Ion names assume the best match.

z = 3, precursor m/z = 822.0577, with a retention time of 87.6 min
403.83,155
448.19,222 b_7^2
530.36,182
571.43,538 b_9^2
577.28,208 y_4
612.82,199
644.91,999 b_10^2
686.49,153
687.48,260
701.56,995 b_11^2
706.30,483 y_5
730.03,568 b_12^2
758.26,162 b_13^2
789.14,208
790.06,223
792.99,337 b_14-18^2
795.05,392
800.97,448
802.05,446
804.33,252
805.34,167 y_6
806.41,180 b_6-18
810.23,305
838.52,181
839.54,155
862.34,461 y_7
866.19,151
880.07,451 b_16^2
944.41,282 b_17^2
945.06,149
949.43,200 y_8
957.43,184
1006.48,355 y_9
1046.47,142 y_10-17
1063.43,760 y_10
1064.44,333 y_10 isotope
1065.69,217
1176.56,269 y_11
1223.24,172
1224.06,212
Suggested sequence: (+229.16)-TAIHTAAMDM(+15.99)LGGSGVENQC(+57.02)R, probability 90% or (+229.16)-TAIHTAAM(+15.99)DMLGGSGVENQC(+57.02)R, probability 10%
Same sequence; the site is what is uncertain.
Modifications: a TMT 6/10/11-plex tag on the N-terminus, oxidation on M10 and carbamidomethylation on C20; Formula: C96[13C]4H167N30[15N]O35S3; Mass error: +0.2 ppm; Matched intensity: 64%; Measured neutral mass: 2463.151 Da; Stretches of unproven order: T1-A7, M8-D9, N18-R21

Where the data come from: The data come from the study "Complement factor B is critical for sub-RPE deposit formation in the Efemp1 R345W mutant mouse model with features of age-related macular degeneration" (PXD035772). Sample origin: Mus musculus. Digestion protease: trypsin. The fragmentation method was CID, and the measurements were made on Orbitrap Fusion Lumos. MS2 resolution: low (0.5 m/z tolerance).